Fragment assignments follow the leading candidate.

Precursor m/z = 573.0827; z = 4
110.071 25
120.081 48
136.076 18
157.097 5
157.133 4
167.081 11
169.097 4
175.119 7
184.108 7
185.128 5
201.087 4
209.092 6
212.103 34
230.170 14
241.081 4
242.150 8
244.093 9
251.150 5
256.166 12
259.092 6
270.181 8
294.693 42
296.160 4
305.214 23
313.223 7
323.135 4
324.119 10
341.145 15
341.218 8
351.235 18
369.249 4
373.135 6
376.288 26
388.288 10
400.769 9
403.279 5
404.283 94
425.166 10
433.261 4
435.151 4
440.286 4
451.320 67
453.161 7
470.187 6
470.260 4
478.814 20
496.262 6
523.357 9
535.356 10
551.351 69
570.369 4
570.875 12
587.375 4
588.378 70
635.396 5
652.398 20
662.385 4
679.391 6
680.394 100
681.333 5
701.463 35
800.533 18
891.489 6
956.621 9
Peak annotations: y1+ +K(tmtpro) 451.320; y2+ +H 588.378; y2++ 294.693; y3+ +L 701.463; y3++ 351.235; y4+ +V 800.533; y4++ 400.769; y6+ +GV 956.621; y6++ 478.814; y7++ +L 535.356; y8++ +A 570.875; y9++ +E 635.396; b1+ +(tmtpro)-V 404.283; b2+ +F 551.351; b3+ +E 680.394; b5+ +PN 891.489; y2-H2O+ 570.369; b3-H2O+ 662.385; a1+ 376.288; a2+ 523.357; a3+ 652.398; int. GV 157.097; int. AL-CO 157.133; int. PN-CO 184.108; int. AL 185.128; int. EA 201.087; int. PN 212.103; int. EE-H2O 241.081; int. ALG 242.150; int. NE 244.093; int. LH 251.150; int. GVV 256.166; int. EE 259.092; int. LGV 270.181; int. EPN-H2O 323.135; int. EPN 341.145; int. ALGV 341.218; int. LGVV 369.249; int. NEE 373.135; int. EPNE 470.187; Imm-H 110.071; Imm-F 120.081; whole tag 305.214
What it could be:
1) (tmtpro)-VFEPNEEALGVVLHK(tmtpro), firm, 99%
Chemical formula: C93[13C]14H171N21[15N]4O29
Calculated mass: 2288.3026 Da
Matched intensity: 86%
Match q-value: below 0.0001
From protein: Mitochondrial import inner membrane translocase subunit TIM44 (TIMM44, O43615)
Position in protein: 223-237
Measured neutral mass: 2288.302 Da

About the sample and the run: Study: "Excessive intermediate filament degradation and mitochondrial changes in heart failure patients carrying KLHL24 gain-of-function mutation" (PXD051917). Sample origin: Homo sapiens. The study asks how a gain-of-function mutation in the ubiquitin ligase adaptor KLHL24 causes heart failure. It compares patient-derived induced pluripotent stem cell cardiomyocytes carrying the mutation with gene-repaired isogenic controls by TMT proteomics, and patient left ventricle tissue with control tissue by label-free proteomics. The protein sample was treated with trypsin for digestion. MS2 spectra: HCD, acquired on Orbitrap Exploris 480.